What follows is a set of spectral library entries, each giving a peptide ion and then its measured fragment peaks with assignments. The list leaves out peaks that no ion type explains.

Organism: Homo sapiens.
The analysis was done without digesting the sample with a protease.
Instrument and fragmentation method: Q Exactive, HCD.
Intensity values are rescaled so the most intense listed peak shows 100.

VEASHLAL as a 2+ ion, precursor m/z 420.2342
• 102.055|22 immonium E
• 110.071|30 immonium H
• 132.102|31 y1
• 201.123|100 a2
• 203.139|10 y2
• 229.118|48 b2
• 251.150|10 internal-HL
• 278.125|8 internal-ASH-18
• 296.135|38 internal-ASH
• 409.219|43 internal-ASHL
• 425.177|16 internal-EASH
• 453.282|11 y4
• 524.245|13 b5
• 611.350|33 y6
• 637.330|8 b6
• 722.383|15 y7-18
• 740.394|33 y7
Confidence: 99%